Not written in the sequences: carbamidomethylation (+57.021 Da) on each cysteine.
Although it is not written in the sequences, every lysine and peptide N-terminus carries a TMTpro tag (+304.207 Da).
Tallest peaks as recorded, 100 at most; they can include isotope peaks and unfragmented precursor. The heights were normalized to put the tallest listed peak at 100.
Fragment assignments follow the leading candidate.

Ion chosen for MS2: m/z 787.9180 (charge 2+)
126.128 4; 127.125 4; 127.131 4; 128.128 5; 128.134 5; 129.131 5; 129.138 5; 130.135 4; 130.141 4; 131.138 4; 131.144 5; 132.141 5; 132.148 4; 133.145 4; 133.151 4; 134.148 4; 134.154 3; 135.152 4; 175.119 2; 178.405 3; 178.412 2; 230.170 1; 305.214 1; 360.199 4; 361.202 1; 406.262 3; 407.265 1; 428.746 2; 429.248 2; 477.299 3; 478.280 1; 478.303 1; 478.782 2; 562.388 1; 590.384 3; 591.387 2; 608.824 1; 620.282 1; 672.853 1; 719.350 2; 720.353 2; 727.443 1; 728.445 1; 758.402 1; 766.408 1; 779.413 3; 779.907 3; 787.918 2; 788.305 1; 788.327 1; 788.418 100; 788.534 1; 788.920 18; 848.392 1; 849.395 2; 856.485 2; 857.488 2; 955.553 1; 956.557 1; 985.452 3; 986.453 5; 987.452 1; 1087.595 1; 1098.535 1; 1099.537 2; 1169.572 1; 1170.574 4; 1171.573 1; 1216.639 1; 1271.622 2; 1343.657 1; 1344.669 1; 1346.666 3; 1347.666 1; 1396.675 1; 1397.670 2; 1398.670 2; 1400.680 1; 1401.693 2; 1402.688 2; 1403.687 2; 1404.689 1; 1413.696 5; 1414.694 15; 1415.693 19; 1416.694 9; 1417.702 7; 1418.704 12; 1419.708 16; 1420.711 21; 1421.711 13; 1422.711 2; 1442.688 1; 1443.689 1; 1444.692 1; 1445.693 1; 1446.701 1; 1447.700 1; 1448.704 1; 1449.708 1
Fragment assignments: {"126.13": "reporter", "127.13": "reporter", "127.13": "reporter", "128.13": "reporter", "128.13": "reporter", "129.13": "reporter", "129.14": "reporter", "130.14": "reporter", "130.14": "reporter", "131.14": "reporter", "131.14": "reporter", "132.14": "reporter", "132.15": "reporter", "133.15": "reporter", "133.15": "reporter", "134.15": "reporter", "134.15": "reporter", "135.15": "reporter", "175.12": "y1+", "305.21": "whole tag", "360.20": "y3+", "361.20": "y3+ iso1", "406.26": "b1+", "407.27": "b1+ iso1", "428.75": "b5++", "429.25": "b5++ iso1", "477.30": "b2+", "478.28": "b6++", "478.30": "b2+ iso1", "562.39": "a3+", "590.38": "b3+", "591.39": "b3+ iso1", "620.28": "y5+", "719.35": "y6+", "727.44": "b4+", "728.45": "b4+ iso1", "787.92": "precursor++", "848.39": "y7+", "856.49": "b5+", "857.49": "b5+ iso1", "955.55": "b6+", "985.45": "y8+", "1098.54": "y9+", "1169.57": "y10+"}
Match: TAIHEVMEQGR
Chance of being right: 0.99
Calculated mass: 1573.8207 Da | Mass error: +0.5 ppm | Share of listed intensity explained: 29% | Backbone bonds with an ion: 8 of 10 | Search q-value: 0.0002 | Protein: DNA replication licensing factor MCM3 (MCM3, P25205) | Residues: 420-430 | Species: Homo sapiens | Residues the ladder does not order: M7-E8, Q9-G10

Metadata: Organism: Homo sapiens. Sample conditions: strain: HCT116; material: cell lysate; extract: soluble fraction after 48-58 °C heat gradient; multiplexed treatments: water control, O-acetyl-ADP-ribose, ADP-ribose, nicotinamide, NAD, AMP (1 mM each). The digestion used trypsin. Fragmentation by HCD; spectra measured on Orbitrap Fusion Lumos.